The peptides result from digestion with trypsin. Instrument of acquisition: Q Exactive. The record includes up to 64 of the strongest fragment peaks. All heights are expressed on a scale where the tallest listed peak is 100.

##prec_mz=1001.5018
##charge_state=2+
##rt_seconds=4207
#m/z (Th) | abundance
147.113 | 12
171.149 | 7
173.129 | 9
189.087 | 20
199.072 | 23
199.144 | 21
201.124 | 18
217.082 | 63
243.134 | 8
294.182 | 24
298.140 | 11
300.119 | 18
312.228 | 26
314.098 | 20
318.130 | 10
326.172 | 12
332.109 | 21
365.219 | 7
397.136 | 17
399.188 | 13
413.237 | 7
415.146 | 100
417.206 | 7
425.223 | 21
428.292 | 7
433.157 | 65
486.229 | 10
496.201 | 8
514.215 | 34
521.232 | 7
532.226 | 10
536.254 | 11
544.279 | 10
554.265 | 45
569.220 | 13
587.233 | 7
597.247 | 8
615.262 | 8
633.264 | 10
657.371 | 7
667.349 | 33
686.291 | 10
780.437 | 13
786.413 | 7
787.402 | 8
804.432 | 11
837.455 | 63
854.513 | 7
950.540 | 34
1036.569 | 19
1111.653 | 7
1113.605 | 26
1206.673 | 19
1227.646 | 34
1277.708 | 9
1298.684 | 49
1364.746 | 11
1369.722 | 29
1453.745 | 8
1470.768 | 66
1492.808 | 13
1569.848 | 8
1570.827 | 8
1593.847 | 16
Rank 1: DTDTVTAANYLGLIEMFK
Confidence: 99%
Could also be: none
PTMs: none
Precursor mass error: +6.3 ppm
Bonds covered: 16 of 17
Neutral mass: 2000.989 Da
Cleavage: one end was not made by the enzyme
Order not shown by the fragments: D1-T2
Fragment assignments: 415.146 = b4-H2O; 1470.768 = y13; 433.157 = b4; 837.455 = y7; 217.082 = b2; 1298.684 = y11; 554.265 = y4; 1227.646 = y10; 514.215 = b5-H2O; 950.540 = y8; 667.349 = y5; 1369.722 = y12; 1113.605 = y9; 294.182 = y2; 199.072 = b2-H2O; 425.223 = y3; 332.109 = b3; 314.098 = b3-H2O; 189.087 = a2; 300.119 = int. TDT-H2O; 201.124 = int. TV; 780.437 = y6; 147.113 = y1; 536.254 = y4-H2O; 532.226 = b5; 318.130 = int. TDT; 173.129 = int. TV-CO; 615.262 = b6-H2O; 1569.848 = y14; 1453.745 = y13-NH3; 243.134 = int. IE; 413.237 = int. GLIE